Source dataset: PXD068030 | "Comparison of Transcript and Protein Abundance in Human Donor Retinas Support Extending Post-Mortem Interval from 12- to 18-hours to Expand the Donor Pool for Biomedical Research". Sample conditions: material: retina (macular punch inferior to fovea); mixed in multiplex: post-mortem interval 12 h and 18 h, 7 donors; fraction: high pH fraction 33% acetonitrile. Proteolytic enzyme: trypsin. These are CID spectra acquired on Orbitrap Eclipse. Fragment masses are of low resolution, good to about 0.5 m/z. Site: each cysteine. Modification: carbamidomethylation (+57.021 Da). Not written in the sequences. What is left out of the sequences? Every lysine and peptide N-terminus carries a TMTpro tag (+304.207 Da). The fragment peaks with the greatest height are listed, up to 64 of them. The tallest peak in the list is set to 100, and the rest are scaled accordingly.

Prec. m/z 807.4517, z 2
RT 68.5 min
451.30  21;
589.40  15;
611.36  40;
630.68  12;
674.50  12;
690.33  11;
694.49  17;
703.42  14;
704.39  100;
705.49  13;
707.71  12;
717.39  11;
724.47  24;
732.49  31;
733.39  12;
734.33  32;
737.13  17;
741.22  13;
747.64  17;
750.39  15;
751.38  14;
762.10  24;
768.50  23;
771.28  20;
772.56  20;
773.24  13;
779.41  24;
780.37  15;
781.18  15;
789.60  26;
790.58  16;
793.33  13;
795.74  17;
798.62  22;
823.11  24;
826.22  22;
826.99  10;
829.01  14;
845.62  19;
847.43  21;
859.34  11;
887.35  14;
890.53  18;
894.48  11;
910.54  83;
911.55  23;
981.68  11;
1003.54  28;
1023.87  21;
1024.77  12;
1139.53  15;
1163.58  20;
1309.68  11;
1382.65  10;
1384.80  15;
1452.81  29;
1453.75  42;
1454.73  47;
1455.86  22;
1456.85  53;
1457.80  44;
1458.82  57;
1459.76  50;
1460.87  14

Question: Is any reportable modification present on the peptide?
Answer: The answer is no.

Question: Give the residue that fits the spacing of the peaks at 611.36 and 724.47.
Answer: The residue matching the gap of 113.11 is leucine or isoleucine (L/I), residue mass 113.08.

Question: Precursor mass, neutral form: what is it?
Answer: By the relation M = (m/z − 1.00728) × 2, M is 1612.889 Da.

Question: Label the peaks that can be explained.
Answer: 451.30: y1; 611.36: y2; 724.47: y3; 910.54: y4; 1139.53: y6; 589.40: b3; 704.39: b4; 890.53: b5; 1003.54: b6; 1163.58: b7; 798.62: p-H2O++; 705.49: b4 isotope; 911.55: y4 isotope

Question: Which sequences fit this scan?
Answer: GINDWLCK 99%

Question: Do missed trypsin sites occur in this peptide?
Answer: None present.